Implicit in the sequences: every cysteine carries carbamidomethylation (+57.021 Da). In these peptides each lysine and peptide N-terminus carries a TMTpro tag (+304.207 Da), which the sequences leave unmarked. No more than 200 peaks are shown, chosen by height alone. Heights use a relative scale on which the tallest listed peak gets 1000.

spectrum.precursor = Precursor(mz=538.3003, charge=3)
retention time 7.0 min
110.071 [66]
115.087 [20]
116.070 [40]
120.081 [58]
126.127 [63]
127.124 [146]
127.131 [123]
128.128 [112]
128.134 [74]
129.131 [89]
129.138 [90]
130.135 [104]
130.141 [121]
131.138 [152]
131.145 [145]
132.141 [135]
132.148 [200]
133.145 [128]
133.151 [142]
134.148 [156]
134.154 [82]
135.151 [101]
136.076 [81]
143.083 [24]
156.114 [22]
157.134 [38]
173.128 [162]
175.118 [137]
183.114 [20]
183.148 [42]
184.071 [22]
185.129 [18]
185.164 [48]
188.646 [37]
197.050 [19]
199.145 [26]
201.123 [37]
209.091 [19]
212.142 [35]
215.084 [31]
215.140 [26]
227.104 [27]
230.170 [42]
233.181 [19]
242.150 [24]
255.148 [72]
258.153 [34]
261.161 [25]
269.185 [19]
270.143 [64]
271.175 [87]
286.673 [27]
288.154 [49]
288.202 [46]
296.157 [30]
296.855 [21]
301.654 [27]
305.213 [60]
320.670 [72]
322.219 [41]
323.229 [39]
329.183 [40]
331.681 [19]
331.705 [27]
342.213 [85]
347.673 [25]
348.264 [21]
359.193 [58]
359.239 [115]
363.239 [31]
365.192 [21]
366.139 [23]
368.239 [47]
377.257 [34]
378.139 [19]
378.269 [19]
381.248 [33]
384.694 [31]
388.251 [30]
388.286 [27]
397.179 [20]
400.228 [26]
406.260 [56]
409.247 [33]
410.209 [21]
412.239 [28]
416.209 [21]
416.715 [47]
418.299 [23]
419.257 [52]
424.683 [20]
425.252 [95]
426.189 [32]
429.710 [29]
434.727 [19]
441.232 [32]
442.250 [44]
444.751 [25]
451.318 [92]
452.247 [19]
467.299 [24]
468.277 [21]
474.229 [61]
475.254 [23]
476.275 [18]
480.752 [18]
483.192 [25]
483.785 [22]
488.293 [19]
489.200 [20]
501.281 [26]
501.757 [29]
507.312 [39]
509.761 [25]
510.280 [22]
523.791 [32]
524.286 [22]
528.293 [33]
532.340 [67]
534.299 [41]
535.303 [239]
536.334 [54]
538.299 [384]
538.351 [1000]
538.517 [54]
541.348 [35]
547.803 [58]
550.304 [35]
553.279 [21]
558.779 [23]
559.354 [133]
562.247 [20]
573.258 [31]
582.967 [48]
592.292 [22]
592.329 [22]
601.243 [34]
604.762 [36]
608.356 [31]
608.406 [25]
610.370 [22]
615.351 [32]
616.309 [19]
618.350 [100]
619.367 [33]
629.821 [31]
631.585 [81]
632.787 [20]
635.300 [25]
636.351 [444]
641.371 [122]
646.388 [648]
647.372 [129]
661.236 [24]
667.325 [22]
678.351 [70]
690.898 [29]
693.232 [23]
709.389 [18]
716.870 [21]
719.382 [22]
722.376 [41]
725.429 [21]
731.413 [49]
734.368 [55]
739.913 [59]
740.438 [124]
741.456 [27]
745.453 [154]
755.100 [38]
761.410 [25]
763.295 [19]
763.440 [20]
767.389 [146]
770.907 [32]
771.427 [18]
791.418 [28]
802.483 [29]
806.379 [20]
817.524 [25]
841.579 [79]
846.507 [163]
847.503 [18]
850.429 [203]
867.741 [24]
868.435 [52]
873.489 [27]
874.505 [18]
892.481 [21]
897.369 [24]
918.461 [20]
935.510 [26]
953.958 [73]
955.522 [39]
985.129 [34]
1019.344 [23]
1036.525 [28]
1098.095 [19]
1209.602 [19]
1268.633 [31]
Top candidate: TETMTVSSLAIR 0.99
Mods: only the fixed ones
Molecular formula: C62[13C]7H122N16[15N]2O23S
Calculated monoisotopic mass: 1611.8826 Da
Backbone bonds with an ion: 10 of 11
Protein match: Band 4.1-like protein 1 (EPB41L1, Q9H4G0)
Organism: Homo sapiens
Interpreted peaks:
mz,ion
126.127,tag reporter
127.124,tag reporter
127.131,tag reporter
128.128,tag reporter
128.134,tag reporter
129.131,tag reporter
129.138,tag reporter
130.135,tag reporter
130.141,tag reporter
131.138,tag reporter
131.145,tag reporter
132.141,tag reporter
132.148,tag reporter
133.145,tag reporter
133.151,tag reporter
134.148,tag reporter
134.154,tag reporter
135.151,tag reporter
157.134,internal-LA-28
173.128,internal-TV-28
175.118,y1
183.114,internal-TV-18
185.129,internal-LA
201.123,internal-TV
270.143,internal-TVS-18
271.175,y2-17
288.154,internal-TVS
288.202,y2
305.213,cleaved tag
342.213,y3-17
359.193,internal-SSLA
359.239,y3
378.269,a1
406.260,b1
507.312,a2
535.303,b2
538.299,precursor^3+
541.348,y5-18
559.354,y5
608.356,a3
636.351,b3
646.388,y6
745.453,y7
767.389,b4
846.507,y8
850.429,b5-18
868.435,b5
1036.525,b7-18

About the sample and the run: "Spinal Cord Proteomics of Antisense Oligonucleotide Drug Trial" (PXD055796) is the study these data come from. Sampled organism(s): Homo sapiens. Sample details: run type: fraction series; material: spinal cord tissue; extract: high-pH reversed-phase peptide fraction; fraction: 86. Proteolysis was carried out with trypsin. Acquisition: HCD on Orbitrap Astral.